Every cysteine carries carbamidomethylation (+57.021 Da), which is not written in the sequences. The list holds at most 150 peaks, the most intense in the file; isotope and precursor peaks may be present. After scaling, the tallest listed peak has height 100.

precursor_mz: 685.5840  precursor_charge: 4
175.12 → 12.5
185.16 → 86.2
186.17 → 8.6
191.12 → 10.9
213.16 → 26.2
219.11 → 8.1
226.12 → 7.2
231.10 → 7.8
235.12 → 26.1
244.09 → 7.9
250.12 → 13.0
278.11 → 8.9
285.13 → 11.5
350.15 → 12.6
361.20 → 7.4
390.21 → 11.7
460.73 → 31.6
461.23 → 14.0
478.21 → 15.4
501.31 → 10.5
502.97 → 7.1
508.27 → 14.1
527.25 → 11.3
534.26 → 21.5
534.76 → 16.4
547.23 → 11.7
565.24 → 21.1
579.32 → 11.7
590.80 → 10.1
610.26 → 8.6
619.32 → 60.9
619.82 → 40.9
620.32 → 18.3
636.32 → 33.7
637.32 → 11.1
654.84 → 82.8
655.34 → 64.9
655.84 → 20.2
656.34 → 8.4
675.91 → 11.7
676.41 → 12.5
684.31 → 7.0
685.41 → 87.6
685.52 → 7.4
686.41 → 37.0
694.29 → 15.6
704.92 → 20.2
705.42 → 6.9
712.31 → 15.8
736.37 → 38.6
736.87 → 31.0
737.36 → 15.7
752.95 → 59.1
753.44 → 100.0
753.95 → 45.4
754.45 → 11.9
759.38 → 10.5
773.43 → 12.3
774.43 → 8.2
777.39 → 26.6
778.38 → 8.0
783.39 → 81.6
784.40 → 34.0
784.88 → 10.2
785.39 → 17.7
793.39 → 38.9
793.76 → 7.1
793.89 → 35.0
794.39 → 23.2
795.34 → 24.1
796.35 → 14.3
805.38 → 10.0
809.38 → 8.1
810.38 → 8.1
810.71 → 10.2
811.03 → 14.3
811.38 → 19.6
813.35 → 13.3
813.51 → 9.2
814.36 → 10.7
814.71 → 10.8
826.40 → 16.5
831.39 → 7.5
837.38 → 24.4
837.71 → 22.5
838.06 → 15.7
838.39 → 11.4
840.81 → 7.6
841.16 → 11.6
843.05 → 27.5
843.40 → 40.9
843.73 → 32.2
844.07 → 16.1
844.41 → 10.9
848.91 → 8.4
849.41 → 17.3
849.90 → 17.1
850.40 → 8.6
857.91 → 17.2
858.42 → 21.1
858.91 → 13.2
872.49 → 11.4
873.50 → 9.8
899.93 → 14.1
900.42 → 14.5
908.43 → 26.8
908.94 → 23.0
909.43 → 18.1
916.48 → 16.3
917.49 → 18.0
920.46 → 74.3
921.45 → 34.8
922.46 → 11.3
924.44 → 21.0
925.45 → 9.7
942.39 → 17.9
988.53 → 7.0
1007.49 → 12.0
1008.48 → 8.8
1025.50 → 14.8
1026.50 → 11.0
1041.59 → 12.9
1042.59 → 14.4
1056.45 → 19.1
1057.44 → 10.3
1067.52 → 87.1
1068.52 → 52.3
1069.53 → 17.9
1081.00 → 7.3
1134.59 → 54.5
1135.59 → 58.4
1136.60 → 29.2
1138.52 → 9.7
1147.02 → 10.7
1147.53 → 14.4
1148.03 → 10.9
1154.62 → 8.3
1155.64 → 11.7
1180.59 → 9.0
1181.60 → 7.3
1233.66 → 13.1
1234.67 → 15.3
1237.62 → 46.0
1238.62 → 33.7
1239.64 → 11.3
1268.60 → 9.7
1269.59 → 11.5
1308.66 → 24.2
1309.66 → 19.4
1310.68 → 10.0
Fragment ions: 175.12 -> y1 +R, 361.20 -> y2 +W, 508.27 -> y3 +F, 636.32 -> y4 +Q, 783.39 -> y5 +F, 920.46 -> y6 +H, 460.73 -> y6 2+, 1067.52 -> y7 +F, 534.26 -> y7 2+, 1180.59 -> y8 +I, 590.80 -> y8 2+, 1237.62 -> y9 +G, 619.32 -> y9 2+, 1308.66 -> y10 +A, 654.84 -> y10 2+, 736.37 -> y11 2+ +Y, 793.39 -> y12 2+ +N, 857.91 -> y13 2+ +E, 908.43 -> y14 2+ +T, 1147.02 -> y18 2+, 213.16 -> b2 +VI, 777.39 -> b7, 1025.50 -> b9 +FT, 1268.60 -> b11 +EN, 848.91 -> y13-H2O 2+, 899.93 -> y14-NH3 2+, 1081.00 -> y17-NH3 2+, 1138.52 -> y18-NH3 2+, 759.38 -> b7-H2O, 1007.49 -> b9-H2O, 1008.48 -> b9-NH3, 185.16 -> a2, 231.10 -> int. TE, 235.12 -> int. PH, 244.09 -> int. DQ, 250.12 -> int. NY-CO, 278.11 -> int. NY, 285.13 -> int. FH, 350.15 -> int. PHD, 478.21 -> int. PHDQ, 565.24 -> int. PHDQS, 712.31 -> int. PHDQSF, 186.17 -> a2 isotope, 461.23 -> y6 2+ isotope, 534.76 -> y7 2+ isotope, 619.82 -> y9 2+ isotope, 620.32 -> y9 2+ 2nd isotope, 637.32 -> y4 isotope, 655.34 -> y10 2+ isotope, 655.84 -> y10 2+ 2nd isotope, 656.34 -> y10 2+ 3rd isotope, 736.87 -> y11 2+ isotope, 778.38 -> b7 isotope, 784.40 -> y5 isotope, 793.89 -> y12 2+ isotope, 794.39 -> y12 2+ 2nd isotope, 908.94 -> y14 2+ isotope, 909.43 -> y14 2+ 2nd isotope, 921.45 -> y6 isotope, 922.46 -> y6 2nd isotope, 1026.50 -> b9 isotope, 1068.52 -> y7 isotope, 1069.53 -> y7 2nd isotope, 1147.53 -> y18 2+ isotope, 1148.03 -> y18 2+ 2nd isotope, 1181.60 -> y8 isotope, 1238.62 -> y9 isotope, 1239.64 -> y9 2nd isotope, 1269.59 -> b11 isotope, 1309.66 -> y10 isotope, 1310.68 -> y10 2nd isotope
Potential peptides:
1. VIPHDQSFTENYAGIFHFQFWR (confident)
Modifications: none | Chemical formula: C131H175N33O33 | Calculated monoisotopic mass: 2738.3030 Da | Mass error: +1.4 ppm | Bonds covered: 17 of 21 | Protein match: Calpain-3 (Capn3, Q64691) | Residues: 148-169 | Organism: Mus musculus | Measured neutral mass: 2738.307 Da | Order not fixed by the main ion series: V1-I2, P3-H4, D5-S7
Probable co-eluting peptide: FAAVRVEVFDVPGPVLDLKPVVTNR/4 at m/z 685.14, with 219.11 -> b2, 390.21 -> y3, 773.43 -> b7, 872.49 -> b8, 1134.59 -> b10, 1233.66 -> b11

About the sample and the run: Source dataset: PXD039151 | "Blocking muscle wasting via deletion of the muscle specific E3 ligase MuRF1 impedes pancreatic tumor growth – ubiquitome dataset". The sample derives from Mus musculus. Conditions of this sample: material: tibialis anterior muscle (pooled); extract: diGly (K-ε-GG) ubiquitin remnant peptide enrichment. The proteins underwent trypsin digestion. Fragmentation by HCD; spectra measured on Orbitrap Fusion Lumos.